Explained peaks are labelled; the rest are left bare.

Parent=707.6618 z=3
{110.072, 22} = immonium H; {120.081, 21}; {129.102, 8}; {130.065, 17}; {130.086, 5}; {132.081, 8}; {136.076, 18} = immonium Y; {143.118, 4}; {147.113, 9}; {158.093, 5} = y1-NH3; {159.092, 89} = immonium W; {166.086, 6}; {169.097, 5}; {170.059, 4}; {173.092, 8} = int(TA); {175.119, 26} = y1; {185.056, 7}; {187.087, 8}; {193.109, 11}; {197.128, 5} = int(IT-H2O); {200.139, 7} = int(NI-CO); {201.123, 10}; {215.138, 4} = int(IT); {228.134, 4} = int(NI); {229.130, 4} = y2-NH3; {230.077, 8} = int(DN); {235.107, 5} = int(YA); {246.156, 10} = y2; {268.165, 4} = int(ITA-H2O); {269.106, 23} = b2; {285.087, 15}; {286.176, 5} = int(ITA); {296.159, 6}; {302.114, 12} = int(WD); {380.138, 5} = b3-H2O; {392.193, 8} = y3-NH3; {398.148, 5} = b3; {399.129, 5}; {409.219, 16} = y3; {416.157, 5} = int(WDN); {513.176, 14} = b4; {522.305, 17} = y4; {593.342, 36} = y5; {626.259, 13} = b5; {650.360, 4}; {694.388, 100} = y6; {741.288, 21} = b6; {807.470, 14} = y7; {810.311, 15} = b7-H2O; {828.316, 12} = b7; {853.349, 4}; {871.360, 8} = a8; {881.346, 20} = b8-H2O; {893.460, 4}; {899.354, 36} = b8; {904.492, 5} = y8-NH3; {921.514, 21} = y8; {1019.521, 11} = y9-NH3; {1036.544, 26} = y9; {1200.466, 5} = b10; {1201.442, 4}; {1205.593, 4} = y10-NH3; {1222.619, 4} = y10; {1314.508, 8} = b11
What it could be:
* HMEDLDSAWDNITALYAR, probability 99%
Error: +0.1 ppm; Backbone bonds with an ion: 16 of 17; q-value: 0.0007; Precursor neutral mass: 2119.964 Da; Order not shown by the fragments: H1-M2

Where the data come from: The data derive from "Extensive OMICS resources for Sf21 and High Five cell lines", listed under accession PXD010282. Species in the dataset: Spodoptera frugiperda and Trichoplusia ni. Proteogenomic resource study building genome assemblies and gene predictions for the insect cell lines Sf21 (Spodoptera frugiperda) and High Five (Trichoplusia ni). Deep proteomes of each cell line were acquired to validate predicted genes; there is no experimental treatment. Sample conditions: strain: Sf21; material: cells; extract: tryptic peptides, high pH reversed-phase prefractionated; method: MaxQuant Andromeda peak list, HCD FTMS. The digesting enzyme was trypsin. The software merged each recognised isotope cluster into one peak at charge 1.